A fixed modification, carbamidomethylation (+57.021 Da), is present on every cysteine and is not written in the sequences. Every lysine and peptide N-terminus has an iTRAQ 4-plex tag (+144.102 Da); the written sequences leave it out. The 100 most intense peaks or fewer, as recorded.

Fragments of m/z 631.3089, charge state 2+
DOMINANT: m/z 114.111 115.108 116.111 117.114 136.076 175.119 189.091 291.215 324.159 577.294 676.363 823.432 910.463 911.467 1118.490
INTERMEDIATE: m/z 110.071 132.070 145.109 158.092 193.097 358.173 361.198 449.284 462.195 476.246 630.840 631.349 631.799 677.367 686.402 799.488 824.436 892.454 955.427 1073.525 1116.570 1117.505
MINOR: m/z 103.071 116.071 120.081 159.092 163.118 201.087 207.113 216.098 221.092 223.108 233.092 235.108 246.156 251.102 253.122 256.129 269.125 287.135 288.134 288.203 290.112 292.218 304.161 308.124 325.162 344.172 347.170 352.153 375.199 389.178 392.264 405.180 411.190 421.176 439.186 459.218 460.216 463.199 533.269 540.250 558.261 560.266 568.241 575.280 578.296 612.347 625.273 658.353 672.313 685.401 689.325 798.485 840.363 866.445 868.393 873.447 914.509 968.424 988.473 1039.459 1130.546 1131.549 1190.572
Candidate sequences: {"EDAISYYTR": "95%"}
Calculated monoisotopic mass: 1260.6108 Da
Intensity explained: 29%
Organism: Mus musculus
Residues whose order the peaks leave open: S5-T8
Explained peaks:
mz,ion
136.076,immonium Y
117.114,tag reporter
175.119,y1
115.108,tag reporter
116.111,tag reporter
114.111,tag reporter
145.109,tag ion
158.092,y1-17
873.447,y7
988.473,y8
389.178,b2
689.325,y5
460.216,b3
246.156,a1

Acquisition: The sample was prepared from Mus musculus. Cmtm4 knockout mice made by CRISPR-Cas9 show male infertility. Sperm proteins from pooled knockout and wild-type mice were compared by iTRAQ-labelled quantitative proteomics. The proteins underwent trypsin digestion. The experiment used Q Exactive as its mass spectrometer.